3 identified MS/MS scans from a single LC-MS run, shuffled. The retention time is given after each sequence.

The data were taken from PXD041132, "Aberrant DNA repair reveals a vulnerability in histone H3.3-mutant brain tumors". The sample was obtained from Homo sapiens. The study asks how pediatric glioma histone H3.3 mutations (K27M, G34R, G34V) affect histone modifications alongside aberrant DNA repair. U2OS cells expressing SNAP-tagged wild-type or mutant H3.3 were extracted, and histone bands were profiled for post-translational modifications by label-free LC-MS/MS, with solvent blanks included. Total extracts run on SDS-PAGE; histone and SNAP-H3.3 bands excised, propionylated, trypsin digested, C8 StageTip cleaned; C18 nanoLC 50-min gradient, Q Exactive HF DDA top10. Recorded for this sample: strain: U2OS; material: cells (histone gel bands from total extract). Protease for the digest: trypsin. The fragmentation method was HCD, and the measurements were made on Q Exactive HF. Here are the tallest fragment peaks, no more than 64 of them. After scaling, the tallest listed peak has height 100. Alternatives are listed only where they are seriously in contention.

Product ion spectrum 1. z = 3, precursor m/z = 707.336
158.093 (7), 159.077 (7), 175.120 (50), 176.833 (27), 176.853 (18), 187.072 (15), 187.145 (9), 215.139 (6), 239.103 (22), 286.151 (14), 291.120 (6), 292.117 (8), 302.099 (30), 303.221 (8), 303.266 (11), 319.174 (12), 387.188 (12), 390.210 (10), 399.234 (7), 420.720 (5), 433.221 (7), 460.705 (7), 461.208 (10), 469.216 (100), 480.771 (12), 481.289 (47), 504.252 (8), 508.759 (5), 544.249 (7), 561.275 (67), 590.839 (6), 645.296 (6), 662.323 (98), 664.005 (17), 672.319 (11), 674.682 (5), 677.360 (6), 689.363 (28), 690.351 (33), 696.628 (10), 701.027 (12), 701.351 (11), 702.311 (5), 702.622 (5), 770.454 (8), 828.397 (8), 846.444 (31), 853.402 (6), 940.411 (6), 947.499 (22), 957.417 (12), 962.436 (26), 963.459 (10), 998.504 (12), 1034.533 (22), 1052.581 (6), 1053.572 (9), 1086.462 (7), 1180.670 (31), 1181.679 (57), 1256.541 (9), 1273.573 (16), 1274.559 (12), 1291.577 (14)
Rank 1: ADDLGKGGNEESTK[Propionyl]TGNAGSR [90%]
Peak identities: 158.093 is y1-NH3; 159.077 is a2; 175.120 is y1; 187.072 is b2; 302.099 is b3; 319.174 is y3; 390.210 is y4; 504.252 is y5; 508.759 is y10-H2O²⁺; 544.249 is y6-NH3; 561.275 is y6; 645.296 is y7-NH3; 662.323 is y7; 828.397 is b9; 846.444 is y8; 853.402 is y17²⁺; 940.411 is b10-NH3; 947.499 is y9; 957.417 is b10; 1034.533 is y10; 1086.462 is b11; 1256.541 is b13-H2O; 1274.559 is b13
RT: 32.1 min

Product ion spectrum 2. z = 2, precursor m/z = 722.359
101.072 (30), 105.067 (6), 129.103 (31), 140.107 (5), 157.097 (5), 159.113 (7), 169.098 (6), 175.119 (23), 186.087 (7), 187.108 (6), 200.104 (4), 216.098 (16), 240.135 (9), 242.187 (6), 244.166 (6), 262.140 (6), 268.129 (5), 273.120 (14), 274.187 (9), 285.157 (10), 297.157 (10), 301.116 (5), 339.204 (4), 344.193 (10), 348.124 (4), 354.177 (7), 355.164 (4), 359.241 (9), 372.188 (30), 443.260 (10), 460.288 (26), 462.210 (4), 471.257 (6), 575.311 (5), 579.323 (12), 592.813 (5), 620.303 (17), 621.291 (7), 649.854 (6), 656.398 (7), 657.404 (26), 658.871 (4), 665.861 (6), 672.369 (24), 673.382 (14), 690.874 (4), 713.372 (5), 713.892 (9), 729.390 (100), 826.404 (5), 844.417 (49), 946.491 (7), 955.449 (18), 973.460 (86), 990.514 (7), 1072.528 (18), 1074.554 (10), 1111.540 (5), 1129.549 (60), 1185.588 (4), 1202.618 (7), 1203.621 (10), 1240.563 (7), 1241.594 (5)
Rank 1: VSQGVEDGPDTK[Propionyl]R [90%]
Peak identities: 101.072 is Q immonium; 129.103 is internal GV-CO; 157.097 is internal GV; 159.113 is a2; 169.098 is b2-H2O; 175.119 is y1; 186.087 is internal QG; 187.108 is b2; 216.098 is internal SQ; 273.120 is internal SQG; 285.157 is internal QGV; 297.157 is b3-H2O; 344.193 is a4; 354.177 is b4-H2O; 355.164 is b4-NH3; 359.241 is y2; 372.188 is b4; 443.260 is y3-NH3; 460.288 is y3; 471.257 is b5; 575.311 is y4; 620.303 is y11-H2O²⁺; 672.369 is y5; 729.390 is y6; 826.404 is y7-H2O; 844.417 is y7; 955.449 is y8-H2O; 973.460 is y8; 1072.528 is y9; 1111.540 is y10-H2O; 1129.549 is y10
RT: 33.6 min

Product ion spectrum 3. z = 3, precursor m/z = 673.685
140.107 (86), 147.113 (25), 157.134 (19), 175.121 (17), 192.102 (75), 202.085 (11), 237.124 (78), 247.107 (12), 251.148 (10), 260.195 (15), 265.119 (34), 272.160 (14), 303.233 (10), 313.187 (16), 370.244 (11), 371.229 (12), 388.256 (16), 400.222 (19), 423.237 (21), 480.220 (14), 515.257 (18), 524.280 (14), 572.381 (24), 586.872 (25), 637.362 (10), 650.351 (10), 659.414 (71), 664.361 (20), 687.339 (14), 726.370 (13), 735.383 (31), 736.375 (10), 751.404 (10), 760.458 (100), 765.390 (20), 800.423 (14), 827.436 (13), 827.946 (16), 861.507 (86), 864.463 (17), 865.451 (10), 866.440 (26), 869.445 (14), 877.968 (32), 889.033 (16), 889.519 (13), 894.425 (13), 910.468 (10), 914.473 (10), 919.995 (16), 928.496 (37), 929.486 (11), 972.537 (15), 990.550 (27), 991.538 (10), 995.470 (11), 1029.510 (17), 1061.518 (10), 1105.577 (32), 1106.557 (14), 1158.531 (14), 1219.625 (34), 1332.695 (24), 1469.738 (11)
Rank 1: YTTK[Propionyl]HLNDETTSK[Propionyl]QIK [90%]
Peak identities: 147.113 is y1; 237.124 is a2; 247.107 is b2-H2O; 251.148 is internal HL; 260.195 is y2; 265.119 is b2; 272.160 is internal SK[Propionyl]; 313.187 is internal K[Propionyl]Q; 370.244 is y3-H2O; 371.229 is y3-NH3; 388.256 is y3; 400.222 is internal SK[Propionyl]Q; 423.237 is internal TK[Propionyl]H; 480.220 is internal HLND; 515.257 is b8²⁺; 524.280 is internal TTK[Propionyl]H; 572.381 is y4; 659.414 is y5; 687.339 is b5; 726.370 is y12-H2O²⁺; 735.383 is y12²⁺; 760.458 is y6; 800.423 is b6; 827.436 is y13²⁺; 861.507 is y7; 869.445 is y14-NH3²⁺; 877.968 is y14²⁺; 914.473 is b7; 919.995 is y15-NH3²⁺; 928.496 is y15²⁺; 972.537 is y8-H2O; 990.550 is y8; 1029.510 is b8; 1105.577 is y9; 1158.531 is b9; 1219.625 is y10; 1332.695 is y11; 1469.738 is y12
RT: 43.1 min